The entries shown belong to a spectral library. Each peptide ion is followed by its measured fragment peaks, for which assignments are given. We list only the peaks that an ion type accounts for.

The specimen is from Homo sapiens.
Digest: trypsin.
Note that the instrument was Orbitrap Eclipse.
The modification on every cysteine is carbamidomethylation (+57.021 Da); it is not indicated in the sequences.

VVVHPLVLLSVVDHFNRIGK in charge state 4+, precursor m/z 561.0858
159.113 36 y3++
171.149 261 a2
187.107 32 y2-NH3
199.144 133 b2
209.139 38 VH-CO internal
211.144 35 PL internal
237.134 242 VH internal
323.207 66 b6++
336.203 88 VVH internal
372.742 58 b7++
423.296 32 PLVL internal
424.566 35 y11+++
429.284 78 b8++
435.271 106 b4
436.248 123 y7++
462.261 66 y12+++
485.826 43 b9++
493.762 74 y8++
499.955 32 y13+++
500.290 33 y13+++ isotope
543.296 221 y9++
556.583 31 precursor-H2O++++
556.834 39 precursor-NH3++++
587.362 50 y5
592.830 185 y10++
603.024 61 y16+++
603.358 81 y16+++ isotope
627.340 51 y11-H2O++
636.346 999 y11++
645.408 186 b6
648.710 95 y17+++
649.044 130 y17+++ isotope
681.733 267 y18+++
682.067 398 y18+++ isotope
683.882 43 y12-H2O++
692.887 539 y12++
714.756 219 y19+++
715.090 322 y19+++ isotope
716.481 37 a7
734.430 92 y6
744.476 510 b7
749.429 249 y13++
798.964 102 y14++
799.465 121 y14++ isotope
857.560 428 b8
871.489 121 y7
895.026 39 y16-H2O++
895.526 54 y16-NH3++
904.032 564 y16++
970.643 38 b9
986.515 100 y8
1085.583 70 y9
1271.683 44 y11
Probability correct: 0.99